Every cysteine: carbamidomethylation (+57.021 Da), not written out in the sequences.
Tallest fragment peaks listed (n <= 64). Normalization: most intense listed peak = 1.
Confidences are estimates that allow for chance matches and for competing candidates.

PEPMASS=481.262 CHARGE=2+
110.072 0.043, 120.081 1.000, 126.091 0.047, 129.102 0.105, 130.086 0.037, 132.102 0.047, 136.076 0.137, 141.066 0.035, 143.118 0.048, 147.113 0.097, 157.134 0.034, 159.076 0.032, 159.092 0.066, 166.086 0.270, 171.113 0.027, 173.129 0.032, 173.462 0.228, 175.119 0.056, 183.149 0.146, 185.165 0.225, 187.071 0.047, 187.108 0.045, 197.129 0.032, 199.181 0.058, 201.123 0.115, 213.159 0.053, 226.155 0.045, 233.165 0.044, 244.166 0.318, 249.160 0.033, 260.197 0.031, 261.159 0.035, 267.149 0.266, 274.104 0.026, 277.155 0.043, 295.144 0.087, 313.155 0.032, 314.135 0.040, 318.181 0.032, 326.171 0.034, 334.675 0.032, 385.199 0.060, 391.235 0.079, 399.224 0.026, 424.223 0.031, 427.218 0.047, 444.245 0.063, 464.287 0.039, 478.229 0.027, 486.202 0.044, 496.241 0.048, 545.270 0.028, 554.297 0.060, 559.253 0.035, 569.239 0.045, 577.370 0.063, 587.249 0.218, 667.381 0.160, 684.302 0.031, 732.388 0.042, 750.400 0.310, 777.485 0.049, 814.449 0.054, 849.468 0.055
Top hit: FFLYFPK (very high, 99%)
Modified residues: none | Elemental formula: C53H68N8O9 | Theoretical neutral mass: 960.5109 Da | Matched intensity: 43% | Bond coverage: 6 of 6 | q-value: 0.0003 | Measured neutral mass: 960.509 Da
Fragment annotation: 120.081 [imm F], 244.166 [y2], 267.149 [a2], 667.381 [y5], 136.076 [imm Y], 129.102 [y1-H2O], 147.113 [y1], 295.144 [b2], 391.235 [y3], 554.297 [y4], 814.449 [y6], 226.155 [y2-H2O], 130.086 [y1-NH3], 424.223 [int FLY]

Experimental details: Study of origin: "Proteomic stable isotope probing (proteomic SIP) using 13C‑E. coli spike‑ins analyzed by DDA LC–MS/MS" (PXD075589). Conditions of this sample: organism: mouse gut microbiome with Escherichia coli spike-in; material: feces peptides spiked with E. coli peptides; treatment: 13C-labeled E. coli peptide spike-in; dose: 2 atom% 13C. The peptides come from proteins digested with trypsin. Peptides were fragmented with HCD and the spectra were recorded on Orbitrap Fusion.